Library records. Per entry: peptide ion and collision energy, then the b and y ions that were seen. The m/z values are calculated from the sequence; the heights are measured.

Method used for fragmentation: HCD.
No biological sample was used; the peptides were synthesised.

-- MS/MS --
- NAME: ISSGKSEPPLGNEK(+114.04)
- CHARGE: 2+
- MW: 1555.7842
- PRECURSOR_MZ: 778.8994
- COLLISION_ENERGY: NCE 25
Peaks
201.123/4 b2
261.156/28 y1
390.198/6 y2
473.272/6 b5
504.241/7 y3
560.304/6 b6
561.263/22 y4
635.325/7 y11++
674.347/3 y5
678.841/26 y12++
689.346/76 b7
722.357/27 y13++
771.400/14 y6
786.399/10 b8
868.452/100 y7
883.452/3 b9
996.536/24 b10
1053.557/9 b11
1084.527/7 y9
1167.600/10 b12
1269.643/3 y11
1296.643/19 b13

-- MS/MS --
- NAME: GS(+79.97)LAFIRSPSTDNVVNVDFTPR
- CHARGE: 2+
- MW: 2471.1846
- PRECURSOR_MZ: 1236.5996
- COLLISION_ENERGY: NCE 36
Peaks
175.119/10 y1
272.172/17 y2
373.219/7 y3
520.288/100 y4
635.315/7 y5
734.383/5 y6
780.886/3 y14++
848.426/10 y7
902.453/7 y16++
947.495/7 y8
958.995/7 y17++
1032.529/5 y18++
1046.563/4 y9
1068.048/5 y19++
1124.590/14 y20++
1160.606/53 y10
1197.566/3 b11
1275.633/5 y11
1376.680/4 y12
1463.713/2 y13
1560.765/14 y14
1647.797/8 y15

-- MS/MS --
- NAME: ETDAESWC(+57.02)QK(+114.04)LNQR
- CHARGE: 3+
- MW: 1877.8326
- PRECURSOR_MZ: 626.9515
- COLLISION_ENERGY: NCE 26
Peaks
175.119/28 y1
231.098/8 b2
303.178/11 y2
346.124/3 b3
386.725/16 y5++
417.162/3 b4
417.220/43 y3
450.754/8 y6++
530.305/45 y4
530.769/49 y7++
623.809/43 y8++
667.325/100 y9++
731.846/47 y10++
767.365/25 y11++
772.442/19 y5
824.878/47 y12++
900.501/20 y6
1060.532/21 y7
1246.611/2 y8
1333.643/2 y9

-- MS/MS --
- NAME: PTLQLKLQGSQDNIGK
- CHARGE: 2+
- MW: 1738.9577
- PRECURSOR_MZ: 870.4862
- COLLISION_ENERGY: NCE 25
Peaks
147.113/7 y1
204.134/40 y2
312.192/10 b3
317.218/10 y3
431.261/43 y4
440.250/53 b4
546.288/10 y5
553.334/72 b5
681.429/58 b6
712.381/27 b13++
714.894/8 y13++
761.379/13 y7
768.923/42 b14++
771.436/40 y14++
794.513/55 b7
818.400/93 y8
821.960/13 y15++
922.572/80 b8
946.459/55 y9
979.594/10 b9
1059.543/100 y10
1187.638/55 y11
1300.722/13 y12
1309.711/30 b12
1536.838/12 b14

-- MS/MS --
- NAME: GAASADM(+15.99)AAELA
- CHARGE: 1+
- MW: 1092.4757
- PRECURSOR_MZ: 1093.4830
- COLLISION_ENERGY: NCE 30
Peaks
200.103/23 b3
203.139/22 y2
473.199/32 b6
620.234/58 b7
691.272/100 b8
762.309/55 b9
891.351/92 b10
1004.435/38 b11

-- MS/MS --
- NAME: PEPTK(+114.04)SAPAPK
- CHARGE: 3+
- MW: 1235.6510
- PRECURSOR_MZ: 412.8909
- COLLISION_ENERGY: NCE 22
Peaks
206.631/13 y4++
227.103/20 b2
242.150/1 y5++
244.166/32 y2
315.203/4 y3
334.174/7 b5++
377.690/8 b6++
406.735/5 y7++
412.255/100 y4
413.209/18 b7++
425.203/8 b4
483.293/9 y5
505.785/19 y9++
570.325/24 y6
667.341/4 b5
754.373/3 b6
825.410/4 b7

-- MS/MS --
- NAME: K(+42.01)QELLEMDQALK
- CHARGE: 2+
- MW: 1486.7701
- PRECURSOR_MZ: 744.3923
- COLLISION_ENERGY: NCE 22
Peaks
147.113/12 y1
260.197/6 y2
299.171/64 b2
331.234/6 y3
428.214/38 b3
459.293/12 y4
541.298/37 b4
574.320/7 y5
614.798/6 b10++
654.382/32 b5
659.340/5 y11++
705.360/31 y6
783.425/15 b6
834.403/65 y7
914.465/5 b7
947.487/63 y8
1029.492/5 b8
1060.571/37 y9
1189.613/100 y10
1228.588/7 b10
1341.672/12 b11

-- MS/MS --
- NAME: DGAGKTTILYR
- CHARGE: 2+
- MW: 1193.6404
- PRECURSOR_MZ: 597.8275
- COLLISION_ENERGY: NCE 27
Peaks
173.056/12 b2
175.119/11 y1
244.093/10 b3
301.114/8 b4
338.182/7 y2
429.209/9 b5
447.774/9 y7++
451.266/14 y3
476.285/25 y8++
511.803/18 y9++
530.257/10 b6
540.314/89 y10++
564.350/11 y4
631.305/3 b7
665.398/32 y5
744.389/5 b8
766.446/100 y6
857.473/5 b9
894.541/11 y7
951.562/24 y8
1020.536/3 b10
1022.599/2 y9

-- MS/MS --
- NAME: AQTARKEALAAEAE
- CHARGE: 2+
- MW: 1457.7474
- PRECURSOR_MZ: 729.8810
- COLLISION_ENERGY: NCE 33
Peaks
148.060/54 y1
200.103/100 b2
219.098/98 y2
301.151/18 b3
348.140/15 y3
372.188/2 b4
393.217/5 b7++
419.177/12 y4
428.735/17 b8++
485.277/19 b9++
490.214/9 y5
520.796/42 b10++
528.289/16 b5
556.315/52 b11++
620.836/99 b12++
630.333/4 y12++
656.354/68 b13++
674.336/1 y7
694.362/2 y13++
785.426/28 b7
856.464/39 b8
931.473/2 y9
969.548/52 b9
1040.585/58 b10
1087.574/3 y10
1111.622/39 b11
1158.611/4 y11
1240.664/26 b12
1259.659/11 y12
1311.702/2 b13